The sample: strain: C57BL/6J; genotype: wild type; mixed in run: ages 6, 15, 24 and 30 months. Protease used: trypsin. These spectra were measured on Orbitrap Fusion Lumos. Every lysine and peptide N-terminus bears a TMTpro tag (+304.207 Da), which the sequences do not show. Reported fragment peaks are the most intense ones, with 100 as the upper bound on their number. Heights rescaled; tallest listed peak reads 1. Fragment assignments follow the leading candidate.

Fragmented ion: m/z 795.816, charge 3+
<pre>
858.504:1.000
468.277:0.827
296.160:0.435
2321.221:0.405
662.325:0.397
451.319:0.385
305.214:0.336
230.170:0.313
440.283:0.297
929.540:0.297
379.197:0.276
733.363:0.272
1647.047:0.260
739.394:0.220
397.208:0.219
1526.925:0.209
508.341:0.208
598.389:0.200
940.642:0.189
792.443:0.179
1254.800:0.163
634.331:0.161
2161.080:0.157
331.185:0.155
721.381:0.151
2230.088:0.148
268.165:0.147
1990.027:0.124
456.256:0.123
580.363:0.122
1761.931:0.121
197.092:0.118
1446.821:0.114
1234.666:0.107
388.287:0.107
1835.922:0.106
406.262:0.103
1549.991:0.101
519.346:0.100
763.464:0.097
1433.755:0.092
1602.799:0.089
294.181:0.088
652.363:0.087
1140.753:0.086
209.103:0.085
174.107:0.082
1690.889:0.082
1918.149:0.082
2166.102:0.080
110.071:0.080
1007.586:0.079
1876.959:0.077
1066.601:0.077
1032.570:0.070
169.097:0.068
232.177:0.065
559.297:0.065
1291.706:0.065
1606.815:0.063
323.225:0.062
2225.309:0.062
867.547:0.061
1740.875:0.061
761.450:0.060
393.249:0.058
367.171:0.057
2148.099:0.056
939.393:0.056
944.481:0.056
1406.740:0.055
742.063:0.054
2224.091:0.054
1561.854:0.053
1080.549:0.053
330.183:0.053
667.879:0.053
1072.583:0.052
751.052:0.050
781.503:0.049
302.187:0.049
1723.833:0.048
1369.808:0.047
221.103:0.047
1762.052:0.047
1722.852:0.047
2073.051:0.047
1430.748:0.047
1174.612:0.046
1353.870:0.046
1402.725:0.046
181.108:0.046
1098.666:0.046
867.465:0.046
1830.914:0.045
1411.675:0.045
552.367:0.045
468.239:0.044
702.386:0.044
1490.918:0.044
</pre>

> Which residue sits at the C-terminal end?
K, that is, lysine.

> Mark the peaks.
int(PPV) = 294.181 | whole tag = 305.214 | int(PPVV) = 393.249 | a1+ = 440.283 | y1+ = 451.319 | b1+ = 468.277 | y2+ = 508.341 | b3+ = 652.363 | b4-H2O+ = 721.381 | b4+ = 739.394 | y11++ = 867.547 | y3+ = 940.642 | b7+ = 1032.570 | y5+ = 1140.753 | y6+ = 1254.800 | y7+ = 1353.870 | y9+ = 1549.991 | y10+ = 1647.047 | y13+ = 1918.149

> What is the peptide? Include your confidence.
YPSSPPVVNTVKGK - 0.99

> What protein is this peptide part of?
Carboxylesterase 1D (Ces1d, Q8VCT4), residues 19 to 32.

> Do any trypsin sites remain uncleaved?
1 (after K12).

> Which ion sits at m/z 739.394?
The ion b4+ accounts for m/z 739.394: the first 4 residues (YPSS), charge 1+.

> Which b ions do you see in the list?
b1, b3, b4 and b7.